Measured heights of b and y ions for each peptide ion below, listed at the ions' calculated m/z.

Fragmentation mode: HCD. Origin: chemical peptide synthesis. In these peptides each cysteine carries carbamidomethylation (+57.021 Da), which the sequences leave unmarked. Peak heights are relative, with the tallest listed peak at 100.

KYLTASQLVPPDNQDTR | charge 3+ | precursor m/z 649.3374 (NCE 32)
175.119 7 y1
276.167 42 y2
332.687 1 b6^2+
405.250 2 b3
423.191 15 y7^2+
471.717 68 y8^2+
577.334 5 b5
633.295 15 y5
664.366 4 b6
748.322 8 y6
792.425 32 b7
845.375 24 y7
905.509 32 b8
942.428 100 y8
1004.578 14 b9

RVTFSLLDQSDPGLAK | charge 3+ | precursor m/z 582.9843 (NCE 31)
147.113 7 y1
218.150 10 y2
243.158 3 y5^2+
256.177 1 b2
296.166 2 b5^2+
331.234 2 y3
352.708 1 b6^2+
357.224 3 b3
388.255 3 y4
408.217 3 y8^2+
409.250 2 b7^2+
465.730 1 y9^2+
466.764 1 b8^2+
485.308 75 y5
504.293 9 b4
522.272 2 y10^2+
574.309 8 b10^2+
591.325 34 b5
600.335 10 y6
687.367 32 y7
704.409 100 b6
815.426 14 y8
817.493 23 b7
930.453 32 y9
932.520 17 b8
1043.537 5 y10
1060.579 1 b9
1262.638 1 b11

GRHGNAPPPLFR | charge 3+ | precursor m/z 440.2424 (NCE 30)
175.119 7 y1
176.098 1 b3^2+
204.609 1 b4^2+
214.130 2 b2
261.630 39 b5^2+
266.666 4 y4^2+
297.149 39 b6^2+
315.192 27 y5^2+
322.187 2 y2
345.675 31 b7^2+
351.189 2 b3
363.719 20 y6^2+
394.202 4 b8^2+
408.210 4 b4
435.271 4 y3
522.253 20 b5
532.324 66 y4
593.290 62 b6
629.377 100 y5
690.343 1 b7
726.430 32 y6
797.467 3 y7

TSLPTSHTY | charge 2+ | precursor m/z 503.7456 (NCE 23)
182.081 1 y1
189.087 14 b2
283.129 1 y2
302.171 7 b3
353.164 19 y6^2+
399.224 1 b4
409.706 23 y7^2+
413.209 1 b8^2+
420.188 1 y3
453.222 1 y8^2+
507.220 2 y4
608.267 3 y5
705.320 100 y6
724.362 1 b7
818.404 15 y7
825.410 1 b8
905.436 3 y8